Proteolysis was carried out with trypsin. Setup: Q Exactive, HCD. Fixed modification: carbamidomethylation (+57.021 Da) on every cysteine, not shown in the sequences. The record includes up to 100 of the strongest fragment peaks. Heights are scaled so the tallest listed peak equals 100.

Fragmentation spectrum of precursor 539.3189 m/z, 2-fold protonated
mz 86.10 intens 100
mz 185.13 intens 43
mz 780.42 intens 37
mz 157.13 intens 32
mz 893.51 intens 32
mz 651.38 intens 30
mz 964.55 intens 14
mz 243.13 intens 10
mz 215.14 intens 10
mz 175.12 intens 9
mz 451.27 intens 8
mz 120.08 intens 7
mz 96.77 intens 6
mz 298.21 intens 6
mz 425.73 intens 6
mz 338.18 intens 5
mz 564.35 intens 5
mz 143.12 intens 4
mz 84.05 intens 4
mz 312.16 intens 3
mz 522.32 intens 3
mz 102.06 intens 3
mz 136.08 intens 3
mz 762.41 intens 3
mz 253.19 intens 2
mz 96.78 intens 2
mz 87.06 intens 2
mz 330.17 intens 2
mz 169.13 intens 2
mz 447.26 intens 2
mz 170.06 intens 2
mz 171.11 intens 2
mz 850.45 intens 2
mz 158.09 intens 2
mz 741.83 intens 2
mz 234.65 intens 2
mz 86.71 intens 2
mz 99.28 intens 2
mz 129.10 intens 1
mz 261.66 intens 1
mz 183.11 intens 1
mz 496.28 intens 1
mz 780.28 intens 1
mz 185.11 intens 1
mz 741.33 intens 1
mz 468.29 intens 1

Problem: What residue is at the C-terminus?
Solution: R = arginine.

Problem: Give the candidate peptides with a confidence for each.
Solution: IAIESILYR
Est. probability: 99%

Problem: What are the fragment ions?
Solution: 175.12 [y1]; 338.18 [y2]; 451.27 [y3]; 564.35 [y4]; 651.38 [y5]; 780.42 [y6]; 893.51 [y7]; 447.26 [y7^2+]; 964.55 [y8]; 185.13 [b2]; 298.21 [b3]; 158.09 [y1-17]; 762.41 [y6-18]; 496.28 [b5-18]; 157.13 [a2]; 215.14 [internal IE-28]; 243.13 [internal IE]; 312.16 [internal IES-18]; 330.17 [internal IES]; 84.05 [imm(E-18)]; 86.10 [imm(L/I)]; 102.06 [imm(E)]; 136.08 [imm(Y)]

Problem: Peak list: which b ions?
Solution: b2 and b3.

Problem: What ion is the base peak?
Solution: m/z 86.10 is imm(L/I): the immonium ion of leucine or isoleucine.